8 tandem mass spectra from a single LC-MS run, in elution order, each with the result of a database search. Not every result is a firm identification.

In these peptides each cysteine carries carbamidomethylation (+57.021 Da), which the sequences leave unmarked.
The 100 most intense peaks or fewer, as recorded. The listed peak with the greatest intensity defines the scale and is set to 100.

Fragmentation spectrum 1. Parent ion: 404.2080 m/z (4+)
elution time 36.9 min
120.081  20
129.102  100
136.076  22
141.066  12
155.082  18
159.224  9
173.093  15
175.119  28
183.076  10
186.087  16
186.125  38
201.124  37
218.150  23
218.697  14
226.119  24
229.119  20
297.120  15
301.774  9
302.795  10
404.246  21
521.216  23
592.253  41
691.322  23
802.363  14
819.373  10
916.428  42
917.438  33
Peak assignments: none made
Suggested sequence: none found
Neutral mass: 1612.803 Da

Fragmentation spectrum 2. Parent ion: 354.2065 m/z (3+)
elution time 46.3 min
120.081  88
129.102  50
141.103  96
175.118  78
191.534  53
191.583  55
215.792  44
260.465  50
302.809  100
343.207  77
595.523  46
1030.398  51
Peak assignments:
129.102  b2++
175.118  y1
Suggested sequence: KKSWGWLR
Certainty: 55%
Next best: other - 45%
Neutral mass: 1059.598 Da

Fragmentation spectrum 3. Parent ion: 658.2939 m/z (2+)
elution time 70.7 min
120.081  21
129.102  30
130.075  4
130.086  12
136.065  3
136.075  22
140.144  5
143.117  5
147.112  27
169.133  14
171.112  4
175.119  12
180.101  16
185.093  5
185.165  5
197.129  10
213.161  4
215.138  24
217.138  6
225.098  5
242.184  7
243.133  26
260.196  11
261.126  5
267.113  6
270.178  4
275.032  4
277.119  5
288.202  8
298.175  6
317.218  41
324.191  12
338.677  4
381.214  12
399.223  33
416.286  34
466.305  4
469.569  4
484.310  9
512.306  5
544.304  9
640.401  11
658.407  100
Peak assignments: none made
Suggested sequence: not identified
Neutral mass: 1314.573 Da

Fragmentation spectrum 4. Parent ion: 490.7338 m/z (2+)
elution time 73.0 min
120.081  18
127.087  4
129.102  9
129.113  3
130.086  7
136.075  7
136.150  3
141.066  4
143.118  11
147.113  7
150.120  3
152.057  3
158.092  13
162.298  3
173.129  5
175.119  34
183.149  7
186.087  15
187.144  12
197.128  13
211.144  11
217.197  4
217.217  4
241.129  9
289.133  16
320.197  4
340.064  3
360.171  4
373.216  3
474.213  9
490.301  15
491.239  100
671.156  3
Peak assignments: none made
Suggested sequence: not identified
Neutral mass: 979.453 Da

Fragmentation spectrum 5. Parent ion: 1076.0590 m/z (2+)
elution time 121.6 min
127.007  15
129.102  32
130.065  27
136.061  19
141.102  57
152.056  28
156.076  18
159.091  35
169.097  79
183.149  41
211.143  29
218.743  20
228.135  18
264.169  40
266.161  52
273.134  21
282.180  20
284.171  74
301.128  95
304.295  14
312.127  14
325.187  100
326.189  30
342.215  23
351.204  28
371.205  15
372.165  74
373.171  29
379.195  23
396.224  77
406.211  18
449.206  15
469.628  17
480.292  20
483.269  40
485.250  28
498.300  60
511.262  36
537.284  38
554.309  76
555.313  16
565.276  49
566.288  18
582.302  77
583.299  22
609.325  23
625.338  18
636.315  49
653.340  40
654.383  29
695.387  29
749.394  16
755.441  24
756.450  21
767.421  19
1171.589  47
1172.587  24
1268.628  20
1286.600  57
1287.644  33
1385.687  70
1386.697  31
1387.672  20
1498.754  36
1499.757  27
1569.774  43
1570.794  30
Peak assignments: none made
Suggested sequence: unassigned
Neutral mass: 2150.103 Da

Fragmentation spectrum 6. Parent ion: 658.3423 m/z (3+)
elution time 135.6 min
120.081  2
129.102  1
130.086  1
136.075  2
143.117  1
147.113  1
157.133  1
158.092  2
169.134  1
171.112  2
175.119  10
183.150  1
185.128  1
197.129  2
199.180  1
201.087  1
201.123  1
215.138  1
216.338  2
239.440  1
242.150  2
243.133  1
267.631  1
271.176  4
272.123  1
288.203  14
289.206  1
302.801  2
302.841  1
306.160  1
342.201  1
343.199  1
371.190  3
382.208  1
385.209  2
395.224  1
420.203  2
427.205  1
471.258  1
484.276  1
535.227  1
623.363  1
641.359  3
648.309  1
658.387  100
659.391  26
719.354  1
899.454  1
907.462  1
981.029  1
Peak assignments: none made
Suggested sequence: unknown
Neutral mass: 1972.005 Da

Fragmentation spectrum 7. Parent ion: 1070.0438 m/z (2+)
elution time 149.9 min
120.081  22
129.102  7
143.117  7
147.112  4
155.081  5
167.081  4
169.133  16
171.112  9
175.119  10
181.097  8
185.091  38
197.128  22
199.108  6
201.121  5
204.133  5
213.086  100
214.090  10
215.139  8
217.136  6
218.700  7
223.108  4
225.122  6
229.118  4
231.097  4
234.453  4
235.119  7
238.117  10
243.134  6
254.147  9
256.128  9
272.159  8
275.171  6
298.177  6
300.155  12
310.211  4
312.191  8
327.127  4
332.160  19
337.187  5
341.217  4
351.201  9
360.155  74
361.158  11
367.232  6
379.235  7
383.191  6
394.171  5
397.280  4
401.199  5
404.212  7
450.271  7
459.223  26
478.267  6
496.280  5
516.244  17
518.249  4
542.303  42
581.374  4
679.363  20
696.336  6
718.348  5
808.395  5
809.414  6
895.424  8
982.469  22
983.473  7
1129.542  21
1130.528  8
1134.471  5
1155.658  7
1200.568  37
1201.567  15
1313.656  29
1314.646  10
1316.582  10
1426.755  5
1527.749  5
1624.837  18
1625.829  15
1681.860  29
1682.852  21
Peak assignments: none made
Suggested sequence: unidentified
Neutral mass: 2138.073 Da

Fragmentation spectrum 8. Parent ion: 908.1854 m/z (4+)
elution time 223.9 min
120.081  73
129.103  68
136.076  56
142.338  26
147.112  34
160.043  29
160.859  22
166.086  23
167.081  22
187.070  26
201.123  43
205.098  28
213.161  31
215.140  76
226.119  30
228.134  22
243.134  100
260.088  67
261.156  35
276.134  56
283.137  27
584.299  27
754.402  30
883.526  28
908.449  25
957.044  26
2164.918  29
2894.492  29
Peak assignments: none made
Suggested sequence: not identified
Neutral mass: 3628.712 Da

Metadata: Organisms in this study: Candida albicans and Proteus mirabilis HI4320. Conditions of this sample: strain: HI4320; medium: KBM cell culture medium; treatment: none (unconditioned medium); time: 5 h. The proteins had been digested by trypsin. Instrument used: Q Exactive HF.